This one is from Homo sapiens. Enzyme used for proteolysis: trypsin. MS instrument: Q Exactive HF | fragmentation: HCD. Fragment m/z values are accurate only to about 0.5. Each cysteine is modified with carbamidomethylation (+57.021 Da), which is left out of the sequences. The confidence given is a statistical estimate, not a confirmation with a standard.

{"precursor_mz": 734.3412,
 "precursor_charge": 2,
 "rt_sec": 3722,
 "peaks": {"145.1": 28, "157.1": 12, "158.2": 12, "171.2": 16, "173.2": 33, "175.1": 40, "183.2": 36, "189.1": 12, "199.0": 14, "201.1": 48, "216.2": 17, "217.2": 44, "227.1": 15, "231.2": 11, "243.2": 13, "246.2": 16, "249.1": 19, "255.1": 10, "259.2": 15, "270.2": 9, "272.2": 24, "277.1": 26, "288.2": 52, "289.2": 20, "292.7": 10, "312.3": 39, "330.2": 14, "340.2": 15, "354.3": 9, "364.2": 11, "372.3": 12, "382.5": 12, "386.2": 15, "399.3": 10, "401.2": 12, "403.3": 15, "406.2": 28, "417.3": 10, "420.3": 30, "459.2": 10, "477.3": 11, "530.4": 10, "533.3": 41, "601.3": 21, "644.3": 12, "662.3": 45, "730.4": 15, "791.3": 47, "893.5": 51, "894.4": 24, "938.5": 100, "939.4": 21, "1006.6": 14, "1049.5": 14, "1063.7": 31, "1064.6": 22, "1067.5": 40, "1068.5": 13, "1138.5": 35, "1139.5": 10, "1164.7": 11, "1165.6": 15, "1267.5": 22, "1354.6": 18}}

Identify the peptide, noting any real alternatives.
  LSEAEFEEIMNR 0.99

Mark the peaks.
175.1: y1; 289.2: y2; 420.3: y3; 533.3: y4; 662.3: y5; 791.3: y6; 938.5: y7; 1067.5: y8; 1138.5: y9; 1267.5: y10; 1354.6: y11; 201.1: b2; 330.2: b3; 401.2: b4; 157.1: y1-H2O; 644.3: y5-H2O; 1049.5: y8-H2O; 173.2: a2; 939.4: y7 iso1; 1068.5: y8 iso1; 1139.5: y9 iso1